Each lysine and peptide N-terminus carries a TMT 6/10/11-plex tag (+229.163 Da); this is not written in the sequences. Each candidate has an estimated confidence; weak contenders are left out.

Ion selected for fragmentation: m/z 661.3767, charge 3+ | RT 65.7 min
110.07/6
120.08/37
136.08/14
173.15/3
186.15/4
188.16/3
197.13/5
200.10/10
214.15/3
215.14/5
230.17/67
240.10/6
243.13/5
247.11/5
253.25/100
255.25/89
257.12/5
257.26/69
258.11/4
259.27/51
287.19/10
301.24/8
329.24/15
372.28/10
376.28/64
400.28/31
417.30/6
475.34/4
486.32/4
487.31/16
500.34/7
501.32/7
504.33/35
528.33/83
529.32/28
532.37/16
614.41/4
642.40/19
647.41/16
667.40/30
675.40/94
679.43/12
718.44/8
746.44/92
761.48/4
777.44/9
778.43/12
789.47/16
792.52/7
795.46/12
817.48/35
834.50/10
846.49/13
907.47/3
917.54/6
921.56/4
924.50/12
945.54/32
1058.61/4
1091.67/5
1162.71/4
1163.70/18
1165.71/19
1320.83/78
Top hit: VAQFAAQLEQYQK
How sure: 0.99
Also possible: none
Formula: C85[13C]8H146N20[15N]2O25; Calculated monoisotopic mass: 1981.1039 Da; Bond coverage: 12 of 12; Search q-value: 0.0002; Order taken from the database: none
Peak assignments: imm(F) 120.08, imm(Y) 136.08, int(AQ) 200.10, int(LE-CO) 215.14, intact tag 230.17, int(EQ-H2O) 240.10, int(LE) 243.13, int(EQ) 258.11, a1 301.24, b1 329.24, a2 372.28, y1 376.28, b2 400.28, y2-H2O 486.32, y2-NH3 487.31, a3 500.34, y2 504.33, b3 528.33, a4 647.41, y3 667.40, b4 675.40, a5 718.44, b5 746.44, y4-H2O 777.44, y4-NH3 778.43, y4 795.46, b6 817.48, y5-NH3 907.47, a7 917.54, y5 924.50, b7 945.54, b8 1058.61
Further peaks fit a co-eluting peptide: GLELFGVK (2+), giving y2 475.34, b3 529.32, y3 532.37, b4 642.40, y4 679.43, b5 789.47, y5 792.52, b6 846.49, y6 921.56

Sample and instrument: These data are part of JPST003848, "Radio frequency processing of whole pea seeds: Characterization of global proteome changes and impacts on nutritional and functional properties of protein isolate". The sample comes from Lathyrus oleraceus subsp. oleraceus. Sample conditions: material: seed protein isolate. Proteins were subjected to digestion with trypsin. Spectra were acquired on Q Exactive.